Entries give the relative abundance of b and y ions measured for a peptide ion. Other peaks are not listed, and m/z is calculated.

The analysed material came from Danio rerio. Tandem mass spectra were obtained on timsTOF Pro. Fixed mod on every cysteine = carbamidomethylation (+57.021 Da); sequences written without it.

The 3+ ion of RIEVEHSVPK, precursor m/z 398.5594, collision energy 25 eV
244.166 175 y2
270.192 92 b2
284.166 139 y5^2
343.234 183 y3
348.687 290 y6^2
382.706 840 b6^2
399.235 565 b3
426.222 601 b7^2
430.266 123 y4
475.756 123 b8^2
498.303 330 b4
519.285 36 y9^2
524.283 187 b9^2
567.325 123 y5
627.346 999 b5
696.367 40 y6
764.405 139 b6
851.437 80 b7
950.505 147 b8

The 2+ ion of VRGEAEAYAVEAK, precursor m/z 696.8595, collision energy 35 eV
218.150 144 y2
347.193 999 y3
442.241 470 b4
446.261 746 y4
513.278 457 b5
517.298 554 y5
642.321 686 b6
680.361 421 y6
713.358 734 b7
751.398 602 y7
876.421 108 b8
947.458 277 b9
951.478 409 y9
1046.526 650 b10
1080.521 108 y10
1137.542 590 y11
1175.569 373 b11
1246.606 301 b12

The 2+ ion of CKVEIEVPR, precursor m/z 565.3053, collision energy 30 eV
272.172 307 y2
289.133 170 b2
371.240 59 y3
388.201 536 b3
500.283 235 y4
517.244 150 b4
613.367 999 y5
630.328 65 b5
742.409 392 y6
841.478 581 y7
858.439 209 b7
969.573 150 y8

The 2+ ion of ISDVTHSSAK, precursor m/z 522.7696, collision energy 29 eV
305.182 316 y3
316.150 999 b3
392.214 466 y4
516.266 682 b5
529.273 649 y5
630.321 682 y6
729.389 316 y7
740.357 166 b7
844.416 200 y8
898.427 150 b9
931.448 699 y9